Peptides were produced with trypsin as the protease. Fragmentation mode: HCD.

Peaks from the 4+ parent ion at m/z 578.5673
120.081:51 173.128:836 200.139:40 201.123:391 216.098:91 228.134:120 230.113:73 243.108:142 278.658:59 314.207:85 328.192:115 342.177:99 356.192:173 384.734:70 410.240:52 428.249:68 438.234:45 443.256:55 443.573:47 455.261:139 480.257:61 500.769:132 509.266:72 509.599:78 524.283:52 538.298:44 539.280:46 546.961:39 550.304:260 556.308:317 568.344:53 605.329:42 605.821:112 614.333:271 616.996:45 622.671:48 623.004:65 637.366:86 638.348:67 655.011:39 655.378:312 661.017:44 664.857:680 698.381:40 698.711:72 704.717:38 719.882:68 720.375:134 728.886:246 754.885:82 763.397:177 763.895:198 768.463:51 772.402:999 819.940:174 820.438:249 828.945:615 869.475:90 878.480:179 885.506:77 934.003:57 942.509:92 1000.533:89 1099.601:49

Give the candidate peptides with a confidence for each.
SIINQVLSQTQVDFANHLRK [very high, 99%]

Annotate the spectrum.
885.506 is y7+ | 443.256 is y7++ | 1000.533 is y8+ | 500.769 is y8++ | 1099.601 is y9+ | 550.304 is y9++ | 614.333 is y10++ | 664.857 is y11++ | 443.573 is y11+++ | 728.886 is y12++ | 772.402 is y13++ | 828.945 is y14++ | 878.480 is y15++ | 942.509 is y16++ | 201.123 is b2+ | 314.207 is b3+ | 428.249 is b4+ | 556.308 is b5+ | 655.378 is b6+ | 768.463 is b7+ | 200.139 is y3-NH3++ | 605.329 is y10-H2O++ | 605.821 is y10-NH3++ | 719.882 is y12-H2O++ | 720.375 is y12-NH3++ | 763.397 is y13-H2O++ | 763.895 is y13-NH3++ | 819.940 is y14-H2O++ | 820.438 is y14-NH3++ | 869.475 is y15-H2O++ | 934.003 is y16-NH3++ | 410.240 is b4-H2O+ | 538.298 is b5-H2O+ | 539.280 is b5-NH3+ | 637.366 is b6-H2O+ | 638.348 is b6-NH3+ | 173.128 is a2+ | 216.098 is internal SQ | 228.134 is internal IN | 230.113 is internal QT | 243.108 is internal NQ | 342.177 is internal NQV | 356.192 is internal INQ | 455.261 is internal INQV | 120.081 is F immonium

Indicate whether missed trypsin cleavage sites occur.
Missed cleavages: 1; C-terminal to R19.

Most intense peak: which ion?
m/z 772.402 corresponds to y13++, i.e. the last 13 residues (SQTQVDFANHLRK), charge 2+.